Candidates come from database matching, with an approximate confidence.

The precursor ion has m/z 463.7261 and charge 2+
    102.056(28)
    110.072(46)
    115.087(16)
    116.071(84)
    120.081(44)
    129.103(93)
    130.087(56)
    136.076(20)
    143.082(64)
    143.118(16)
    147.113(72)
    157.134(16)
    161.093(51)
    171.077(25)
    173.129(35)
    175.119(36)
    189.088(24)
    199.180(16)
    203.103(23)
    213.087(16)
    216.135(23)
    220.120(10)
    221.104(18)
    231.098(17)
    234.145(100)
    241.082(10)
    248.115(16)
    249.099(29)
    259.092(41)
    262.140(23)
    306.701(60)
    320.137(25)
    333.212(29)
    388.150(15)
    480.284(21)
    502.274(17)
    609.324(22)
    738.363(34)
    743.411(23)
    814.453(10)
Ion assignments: 234.145 -> y2, 129.103 -> y1-H2O, 147.113 -> y1, 130.087 -> y1-NH3, 161.093 -> a2, 120.081 -> imm(F), 738.363 -> y6, 333.212 -> y3, 102.056 -> imm(E), 171.077 -> b2-H2O, 189.088 -> b2, 216.135 -> y2-H2O, 609.324 -> y5, 480.284 -> y4
ID: STEEFVSK
Conf.: 99%
Modifications: none
Monoisotopic mass: 925.4393 Da
Mass error: -1.8 ppm
Bonds covered: 6 of 7
Protein match: 6-phosphogluconate dehydrogenase, decarboxylating (ppm-2, Q7SFZ4)
Order not fixed by the main ion series: S1-T2

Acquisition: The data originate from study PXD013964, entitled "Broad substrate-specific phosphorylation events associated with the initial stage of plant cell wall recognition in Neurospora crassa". Taxon: Neurospora crassa. The sample: strain: FGSC 2489; genotype: wild type; medium: Vogel's salts, pre-grown on 2% sucrose; treatment: D-xylose; dose: 2 mM; time: 2 minute. Protein digestion was performed with trypsin. Analysis was carried out on Q Exactive.